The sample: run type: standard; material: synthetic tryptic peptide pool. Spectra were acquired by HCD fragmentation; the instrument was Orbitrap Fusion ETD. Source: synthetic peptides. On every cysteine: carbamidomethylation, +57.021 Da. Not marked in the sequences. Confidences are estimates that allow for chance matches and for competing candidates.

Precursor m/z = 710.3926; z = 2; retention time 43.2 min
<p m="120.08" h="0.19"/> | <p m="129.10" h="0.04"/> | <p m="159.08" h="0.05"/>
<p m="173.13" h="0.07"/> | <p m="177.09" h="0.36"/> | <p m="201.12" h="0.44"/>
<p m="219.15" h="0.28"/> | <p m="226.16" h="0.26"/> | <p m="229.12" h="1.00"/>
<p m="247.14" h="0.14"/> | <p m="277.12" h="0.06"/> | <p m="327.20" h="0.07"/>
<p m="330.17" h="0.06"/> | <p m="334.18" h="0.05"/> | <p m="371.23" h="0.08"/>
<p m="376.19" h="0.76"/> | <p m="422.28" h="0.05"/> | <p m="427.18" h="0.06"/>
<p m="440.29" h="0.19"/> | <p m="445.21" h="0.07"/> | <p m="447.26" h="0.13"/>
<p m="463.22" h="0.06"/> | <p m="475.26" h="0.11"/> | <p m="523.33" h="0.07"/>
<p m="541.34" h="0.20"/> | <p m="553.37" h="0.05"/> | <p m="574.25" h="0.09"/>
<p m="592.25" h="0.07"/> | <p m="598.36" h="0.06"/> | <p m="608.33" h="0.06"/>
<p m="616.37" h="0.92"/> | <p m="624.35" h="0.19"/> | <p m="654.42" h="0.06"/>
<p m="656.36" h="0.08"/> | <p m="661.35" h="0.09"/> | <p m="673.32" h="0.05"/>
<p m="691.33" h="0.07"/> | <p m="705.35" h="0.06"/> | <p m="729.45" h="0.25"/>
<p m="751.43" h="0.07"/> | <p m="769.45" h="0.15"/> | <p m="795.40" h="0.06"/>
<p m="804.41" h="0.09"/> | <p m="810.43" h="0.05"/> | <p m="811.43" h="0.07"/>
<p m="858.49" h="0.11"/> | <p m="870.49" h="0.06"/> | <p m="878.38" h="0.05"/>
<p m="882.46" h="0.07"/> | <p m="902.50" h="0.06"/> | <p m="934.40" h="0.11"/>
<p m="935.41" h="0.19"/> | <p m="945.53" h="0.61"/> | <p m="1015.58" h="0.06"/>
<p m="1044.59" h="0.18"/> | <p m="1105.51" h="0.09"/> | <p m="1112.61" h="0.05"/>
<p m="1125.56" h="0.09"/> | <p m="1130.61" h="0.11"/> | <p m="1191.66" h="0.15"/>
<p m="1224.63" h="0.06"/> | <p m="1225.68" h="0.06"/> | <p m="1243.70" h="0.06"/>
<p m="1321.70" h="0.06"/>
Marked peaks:
  177.09 y2
  616.37 y6
  729.45 y7
  858.49 y8
  945.53 y9
  1044.59 y10
  1191.66 y11
  229.12 b2
  376.19 b3
  475.26 b4
  691.33 b6
  804.41 b7
  1130.61 b10
  1243.70 b11
  159.08 y2-H2O
  598.36 y6-H2O
  673.32 b6-H2O
  1112.61 b10-H2O
  1225.68 b11-H2O
  201.12 a2
  447.26 a4
  219.15 internal-FV-CO
  226.16 internal-PK
  247.14 internal-FV
  277.12 internal-EF
  327.20 internal-PKT
  330.17 internal-SEL
  334.18 internal-FVS
  440.29 internal-LPKT
  463.22 internal-EFVS
  541.34 internal-PKTIT
  120.08 imm(F)
Top hit: VEFVSELPKTITG
Conf.: very high
Mods: none; Chemical formula: C65H106N14O21; Precursor mass error: +3.5 ppm; Intensity explained: 74%; Backbone bonds with an ion: 8 of 12; Termini: one end was not made by the enzyme; Order not shown by the fragments: V1-E2, P8-T10, T12-G13